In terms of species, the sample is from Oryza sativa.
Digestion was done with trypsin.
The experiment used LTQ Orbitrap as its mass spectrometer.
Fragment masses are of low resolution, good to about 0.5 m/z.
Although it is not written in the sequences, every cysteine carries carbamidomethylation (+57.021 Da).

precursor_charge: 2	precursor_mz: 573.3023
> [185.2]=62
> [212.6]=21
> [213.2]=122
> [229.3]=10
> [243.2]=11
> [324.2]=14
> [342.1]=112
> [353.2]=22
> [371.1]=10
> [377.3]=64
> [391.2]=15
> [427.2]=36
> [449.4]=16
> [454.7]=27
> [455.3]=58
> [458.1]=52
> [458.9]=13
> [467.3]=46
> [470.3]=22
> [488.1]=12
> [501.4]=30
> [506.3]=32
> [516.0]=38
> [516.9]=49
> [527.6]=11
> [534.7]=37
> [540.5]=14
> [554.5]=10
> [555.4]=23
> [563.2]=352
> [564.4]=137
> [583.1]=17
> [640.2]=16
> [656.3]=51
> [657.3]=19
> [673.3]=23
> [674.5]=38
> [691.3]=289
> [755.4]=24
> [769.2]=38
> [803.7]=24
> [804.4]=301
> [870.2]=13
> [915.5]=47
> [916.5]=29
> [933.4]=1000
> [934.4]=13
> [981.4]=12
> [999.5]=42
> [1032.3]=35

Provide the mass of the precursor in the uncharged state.
Using (m/z − 1.00728) × 2, the mass is 1144.590 Da.

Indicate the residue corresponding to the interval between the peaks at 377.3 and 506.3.
With a residue mass of 129.0, glutamate (E) matches the gap of 129.0.

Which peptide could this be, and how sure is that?
IVEIQGETEK - 99%

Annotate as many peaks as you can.
185.2 [a2], 213.2 [b2], 324.2 [b3-H2O], 342.1 [b3], 377.3 [y3], 455.3 [b4], 467.3 [y8++], 506.3 [y4], 516.9 [y9++], 563.2 [y5], 673.3 [y6-H2O], 691.3 [y6], 804.4 [y7], 915.5 [y8-H2O], 933.4 [y8], 934.4 [y8 M+1], 981.4 [b9-H2O], 999.5 [b9]

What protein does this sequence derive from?
Nucleic acid binding protein (OsJ_32483, A0A8J8YKK3), residues 202 to 211.